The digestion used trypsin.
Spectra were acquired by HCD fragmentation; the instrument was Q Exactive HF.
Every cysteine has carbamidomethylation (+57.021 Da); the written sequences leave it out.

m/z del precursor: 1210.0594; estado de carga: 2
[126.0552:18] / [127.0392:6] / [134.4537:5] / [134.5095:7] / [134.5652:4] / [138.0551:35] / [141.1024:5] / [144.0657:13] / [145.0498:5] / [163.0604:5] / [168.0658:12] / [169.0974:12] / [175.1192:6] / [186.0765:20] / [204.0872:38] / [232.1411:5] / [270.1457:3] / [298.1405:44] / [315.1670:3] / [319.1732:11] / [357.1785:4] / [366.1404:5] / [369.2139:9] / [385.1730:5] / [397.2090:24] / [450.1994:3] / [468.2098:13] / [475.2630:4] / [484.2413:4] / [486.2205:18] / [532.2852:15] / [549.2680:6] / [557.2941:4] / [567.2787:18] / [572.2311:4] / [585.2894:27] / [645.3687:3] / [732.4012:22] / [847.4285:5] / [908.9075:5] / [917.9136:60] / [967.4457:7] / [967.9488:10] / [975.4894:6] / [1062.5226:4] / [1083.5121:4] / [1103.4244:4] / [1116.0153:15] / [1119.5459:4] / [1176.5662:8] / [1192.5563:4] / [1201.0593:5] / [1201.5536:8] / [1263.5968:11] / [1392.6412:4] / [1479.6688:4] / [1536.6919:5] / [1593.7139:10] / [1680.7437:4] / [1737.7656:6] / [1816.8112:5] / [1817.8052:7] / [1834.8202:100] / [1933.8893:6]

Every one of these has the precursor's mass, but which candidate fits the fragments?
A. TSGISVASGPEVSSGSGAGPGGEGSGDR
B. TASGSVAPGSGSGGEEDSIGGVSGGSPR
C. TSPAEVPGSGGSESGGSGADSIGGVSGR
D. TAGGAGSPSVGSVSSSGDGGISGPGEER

Option C, TSPAEVPGSGGSESGGSGADSIGGVSGR.

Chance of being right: 99%
Assigned peaks: {"175.1192": "y1", "232.1411": "y2", "319.1732": "y3", "475.2630": "y5", "532.2852": "y6", "645.3687": "y7", "732.4012": "y8", "847.4285": "y9", "975.4894": "y11", "1062.5226": "y12", "1119.5459": "y13", "1176.5662": "y14", "1263.5968": "y15", "1392.6412": "y16", "1479.6688": "y17", "1536.6919": "y18", "1593.7139": "y19", "1680.7437": "y20", "1737.7656": "y21", "1834.8202": "y22", "917.9136": "y22^2+", "1933.8893": "y23", "967.4457": "y23^2+", "1116.0153": "y26^2+", "357.1785": "b4", "486.2205": "b5", "585.2894": "b6", "1816.8112": "y22-H2O", "1817.8052": "y22-NH3", "908.9075": "y22-H2O^2+", "468.2098": "b5-H2O", "567.2787": "b6-H2O", "557.2941": "a6", "1201.0593": "p-H2O^2+", "141.1024": "int PA-CO", "169.0974": "int PA", "298.1405": "int PAE", "315.1670": "int SIGG", "385.1730": "int SPAE", "397.2090": "int PAEV", "967.9488": "y23^2+ isotope", "1201.5536": "p-H2O^2+ isotope"}